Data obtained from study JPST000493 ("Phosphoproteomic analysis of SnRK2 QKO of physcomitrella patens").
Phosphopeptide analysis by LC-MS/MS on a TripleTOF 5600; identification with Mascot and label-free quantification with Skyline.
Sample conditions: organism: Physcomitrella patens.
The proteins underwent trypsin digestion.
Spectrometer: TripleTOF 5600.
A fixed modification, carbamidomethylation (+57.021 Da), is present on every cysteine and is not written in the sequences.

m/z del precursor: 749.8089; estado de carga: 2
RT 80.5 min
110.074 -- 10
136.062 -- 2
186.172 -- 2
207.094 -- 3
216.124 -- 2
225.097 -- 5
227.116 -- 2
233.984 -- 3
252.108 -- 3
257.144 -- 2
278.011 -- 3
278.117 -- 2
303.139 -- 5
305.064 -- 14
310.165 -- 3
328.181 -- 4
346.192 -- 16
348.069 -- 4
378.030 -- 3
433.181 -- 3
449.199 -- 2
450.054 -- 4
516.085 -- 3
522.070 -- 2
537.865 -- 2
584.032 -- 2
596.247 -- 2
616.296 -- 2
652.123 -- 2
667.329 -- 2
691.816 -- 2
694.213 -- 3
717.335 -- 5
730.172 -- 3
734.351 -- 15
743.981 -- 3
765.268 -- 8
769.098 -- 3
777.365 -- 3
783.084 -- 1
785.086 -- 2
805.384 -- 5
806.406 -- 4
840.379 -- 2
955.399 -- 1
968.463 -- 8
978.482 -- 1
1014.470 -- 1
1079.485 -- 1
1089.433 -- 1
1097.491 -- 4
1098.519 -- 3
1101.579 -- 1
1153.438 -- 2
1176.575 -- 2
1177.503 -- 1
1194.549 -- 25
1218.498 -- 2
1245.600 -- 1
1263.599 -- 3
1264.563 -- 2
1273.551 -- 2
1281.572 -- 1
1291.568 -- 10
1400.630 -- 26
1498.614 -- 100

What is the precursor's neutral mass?
1497.603 Da, from (m/z − 1.00728) × 2.

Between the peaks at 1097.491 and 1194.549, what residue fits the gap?
The difference is 97.058, which corresponds to proline (P), residue mass 97.053.

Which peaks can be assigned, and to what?
1498.614 [prec] | 1194.549 [y11] | 734.351 [y7] | 305.064 [b2] | 110.074 [imm(H)] | 968.463 [y9] | 765.268 [b6] | 805.384 [y8] | 717.335 [y7-NH3] | 1097.491 [y10] | 1263.599 [y12-H3PO4] | 694.213 [b5] | 433.181 [b4-H3PO4] | 596.247 [b5-H3PO4] | 1153.438 [b9] | 1079.485 [y10-H2O]

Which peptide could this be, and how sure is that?
HS(+79.97)PEYAPYQGGGR
Assignment confidence: 99%

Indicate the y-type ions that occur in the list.
y7, y8, y9, y10 and y11.

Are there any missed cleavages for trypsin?
It has none.